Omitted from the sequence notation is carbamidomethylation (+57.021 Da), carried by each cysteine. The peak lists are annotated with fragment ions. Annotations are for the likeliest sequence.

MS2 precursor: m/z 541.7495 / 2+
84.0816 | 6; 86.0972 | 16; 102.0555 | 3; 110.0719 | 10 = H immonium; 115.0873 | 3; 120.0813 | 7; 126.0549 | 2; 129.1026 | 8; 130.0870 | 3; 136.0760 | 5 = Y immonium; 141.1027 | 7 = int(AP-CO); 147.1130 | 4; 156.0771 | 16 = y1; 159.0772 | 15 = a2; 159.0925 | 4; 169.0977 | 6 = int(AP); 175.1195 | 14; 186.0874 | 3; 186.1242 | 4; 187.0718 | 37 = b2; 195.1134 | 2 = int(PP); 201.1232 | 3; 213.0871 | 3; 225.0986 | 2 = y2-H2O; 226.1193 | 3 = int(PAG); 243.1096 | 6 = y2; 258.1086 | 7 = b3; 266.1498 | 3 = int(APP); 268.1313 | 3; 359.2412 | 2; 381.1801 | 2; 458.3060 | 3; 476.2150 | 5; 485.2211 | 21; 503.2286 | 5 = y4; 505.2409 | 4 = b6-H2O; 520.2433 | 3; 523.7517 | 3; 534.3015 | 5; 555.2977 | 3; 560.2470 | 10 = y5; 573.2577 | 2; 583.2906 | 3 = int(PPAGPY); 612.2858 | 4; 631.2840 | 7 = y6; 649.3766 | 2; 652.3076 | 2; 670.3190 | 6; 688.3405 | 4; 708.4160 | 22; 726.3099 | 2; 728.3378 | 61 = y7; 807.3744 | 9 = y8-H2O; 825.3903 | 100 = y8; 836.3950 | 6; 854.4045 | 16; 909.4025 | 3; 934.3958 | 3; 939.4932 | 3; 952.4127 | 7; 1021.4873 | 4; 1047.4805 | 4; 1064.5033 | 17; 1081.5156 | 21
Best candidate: DAAPPAGPYSH [almost certain, 99%]
PTMs: none | Theoretical neutral mass: 1081.4829 Da | Matched intensity: 55% | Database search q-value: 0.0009 | Protein: Uncharacterized protein (SMACR_08484, A0A8S9A3U1) | Location: 48-58 | Protein's organism: Sordaria macrospora | Observed mass: 1081.484 Da | Residues whose order the peaks leave open: D1-A2, P8-Y9

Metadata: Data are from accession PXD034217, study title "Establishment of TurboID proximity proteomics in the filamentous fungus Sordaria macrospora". The sample was sourced from Sordaria macrospora. Experimental condition: material: mycelium; medium: Sordaria Westergaard's medium with 50 nM biotin and 40 mg/L arginine; time: 4 days growth; treatment: biotin boost 10 µM, 30 min; extract: biotin affinity purification (Strep-Tactin). Digestion enzyme: trypsin. Source instrument: Q Exactive HF. These are deconvoluted peaks, so an ion of higher charge, the precursor included, can appear at its 1+ m/z.